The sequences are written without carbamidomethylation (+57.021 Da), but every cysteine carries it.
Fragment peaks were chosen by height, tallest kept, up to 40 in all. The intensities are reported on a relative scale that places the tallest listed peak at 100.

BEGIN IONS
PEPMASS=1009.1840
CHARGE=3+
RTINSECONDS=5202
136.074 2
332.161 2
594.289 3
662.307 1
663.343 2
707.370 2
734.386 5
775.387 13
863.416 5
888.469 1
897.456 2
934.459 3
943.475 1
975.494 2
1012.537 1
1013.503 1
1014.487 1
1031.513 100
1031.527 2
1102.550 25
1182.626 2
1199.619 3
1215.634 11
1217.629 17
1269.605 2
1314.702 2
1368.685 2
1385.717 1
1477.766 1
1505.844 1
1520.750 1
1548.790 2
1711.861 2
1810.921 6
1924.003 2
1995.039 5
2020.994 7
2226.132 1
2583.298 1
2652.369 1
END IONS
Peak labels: y(6) at 663.343; y(7) at 734.386; y(8) at 863.416; y(9) at 934.459; y(10) at 1031.513; y(11) at 1102.550; y(12) at 1215.634; y(14) at 1477.766; y(24) at 2583.298; b(11) at 1217.629; b(13) at 1385.717; b(14) at 1548.790; b(15) at 1711.861; b(16) at 1810.921; b(17) at 1924.003; b(18) at 1995.039; y(10)-H2O at 1013.503; y(10)-NH3 at 1014.487; b(11)-H2O at 1199.619; b(13)-NH3 at 1368.685; b(16)-NH3²⁺ at 897.456; internal PAY at 332.161; internal PAYYV at 594.289; imm(Y) at 136.074
Top hit: EISLPNNQHAIPAYYVIAPAEASSNLSR (good, 90%)
Modifications: none; Formula: C134H209N37O43; Monoisotopic mass: 3024.5305 Da; Precursor mass error: -0.1 ppm; Taxon: Pseudomonas fluorescens; Precursor neutral mass: 3024.530 Da; Order taken from the database: E1-L4, P5-I11, P12-A13, S23-R28

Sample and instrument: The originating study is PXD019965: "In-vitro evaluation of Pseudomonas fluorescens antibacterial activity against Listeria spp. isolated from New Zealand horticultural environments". Organism(s): Pseudomonas fluorescens. Conditions of this sample: material: cells; medium: BHI broth; time: 24 h growth; extract: whole-cell lysate, tryptic digest. The protease used was trypsin. The mass spectrometer was TripleTOF 6600.